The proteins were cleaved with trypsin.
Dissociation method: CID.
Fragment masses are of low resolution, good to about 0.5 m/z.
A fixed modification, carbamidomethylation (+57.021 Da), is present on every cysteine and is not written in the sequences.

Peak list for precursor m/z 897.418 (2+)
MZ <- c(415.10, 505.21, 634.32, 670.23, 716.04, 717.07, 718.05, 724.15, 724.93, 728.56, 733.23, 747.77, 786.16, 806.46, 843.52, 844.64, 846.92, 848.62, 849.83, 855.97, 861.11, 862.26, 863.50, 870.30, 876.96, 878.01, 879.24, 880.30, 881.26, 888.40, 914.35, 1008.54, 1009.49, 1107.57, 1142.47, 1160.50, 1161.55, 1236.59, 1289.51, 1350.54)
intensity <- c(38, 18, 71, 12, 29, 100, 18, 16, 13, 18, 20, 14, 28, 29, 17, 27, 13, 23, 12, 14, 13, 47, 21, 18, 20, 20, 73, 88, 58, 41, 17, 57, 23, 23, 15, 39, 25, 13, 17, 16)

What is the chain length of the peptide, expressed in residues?
The peptide has 16 residues.

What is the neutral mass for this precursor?
The expression (m/z − 1.00728) × 2 evaluates to 1792.821 Da.

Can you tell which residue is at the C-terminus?
Arginine [R].

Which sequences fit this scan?
AATAENEVQFVETNDR
ID confidence: 99%

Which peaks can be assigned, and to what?
505.21 → y4
634.32 → y5
670.23 → b7-NH3
733.23 → y6
786.16 → b8
880.30 → y7
881.26 → y7+i
888.40 → precursor-H2O²⁺
914.35 → b9
1008.54 → y8
1009.49 → y8+i
1107.57 → y9
1142.47 → b11-H2O
1160.50 → b11
1161.55 → b11+i
1236.59 → y10
1289.51 → b12
1350.54 → y11

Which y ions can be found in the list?
y4, y5, y6, y7, y8, y9, y10 and y11.